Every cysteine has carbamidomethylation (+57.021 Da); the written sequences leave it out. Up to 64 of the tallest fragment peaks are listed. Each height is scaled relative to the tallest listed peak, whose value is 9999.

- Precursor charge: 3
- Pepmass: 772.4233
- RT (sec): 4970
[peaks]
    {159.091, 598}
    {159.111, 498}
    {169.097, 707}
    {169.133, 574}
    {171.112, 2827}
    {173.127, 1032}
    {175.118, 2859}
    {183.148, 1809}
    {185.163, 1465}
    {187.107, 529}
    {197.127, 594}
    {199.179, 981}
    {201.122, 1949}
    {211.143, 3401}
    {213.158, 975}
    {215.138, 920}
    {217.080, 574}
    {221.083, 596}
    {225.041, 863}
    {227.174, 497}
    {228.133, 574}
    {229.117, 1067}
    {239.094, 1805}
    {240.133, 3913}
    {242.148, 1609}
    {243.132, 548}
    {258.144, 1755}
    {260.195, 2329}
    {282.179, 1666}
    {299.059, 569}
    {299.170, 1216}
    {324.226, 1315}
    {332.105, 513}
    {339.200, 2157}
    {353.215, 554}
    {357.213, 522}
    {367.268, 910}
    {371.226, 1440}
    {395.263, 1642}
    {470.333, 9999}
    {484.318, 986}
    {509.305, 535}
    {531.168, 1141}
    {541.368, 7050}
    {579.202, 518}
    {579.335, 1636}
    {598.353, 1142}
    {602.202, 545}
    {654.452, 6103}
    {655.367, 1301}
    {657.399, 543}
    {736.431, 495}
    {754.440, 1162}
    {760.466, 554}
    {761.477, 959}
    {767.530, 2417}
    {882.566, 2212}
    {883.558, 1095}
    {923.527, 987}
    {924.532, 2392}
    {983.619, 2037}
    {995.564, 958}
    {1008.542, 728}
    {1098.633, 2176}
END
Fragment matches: 159.111 = SV-CO internal; 169.097 = AP internal; 171.112 = b2; 183.148 = PL-CO internal; 185.163 = VL-CO internal; 187.107 = SV internal; 199.179 = LI-CO internal; 201.122 = DL-CO internal; 211.143 = PL internal; 213.158 = VL internal; 217.080 = DT internal; 227.174 = LI internal; 229.117 = DL internal; 240.133 = b3-H2O; 242.148 = LQ internal; 258.144 = b3; 260.195 = y2; 282.179 = IAP internal; 299.170 = LQG internal; 324.226 = PLI internal; 332.105 = DTD internal; 339.200 = b4-H2O; 357.213 = b4; 371.226 = ASVL internal; 395.263 = LIAP internal; 470.333 = y4; 541.368 = y5; 598.353 = b6; 654.452 = y6; 655.367 = b7; 736.431 = b8-H2O; 754.440 = b8; 767.530 = y7; 882.566 = y8; 983.619 = y9; 1098.633 = y10
Peptide call: VASVLQGVDSNFDTDLIAPLIK
How sure: tentative
Alternative assignments: VASVLQGVDSNFDTDLLAPLIK - tentative
The sequence fits with Ile and with Leu.

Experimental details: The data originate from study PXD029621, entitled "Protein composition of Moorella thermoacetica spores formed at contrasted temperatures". Organism of origin: Moorella thermoacetica ATCC 39073. Recorded for this sample: strain: ATCC 39073; material: spores; treatment: sporulation at 55 °C; medium: meat liver agar; extract: total spore protein extract. The proteins had been digested by trypsin. Which instrument and fragmentation? Exactive Plus and HCD.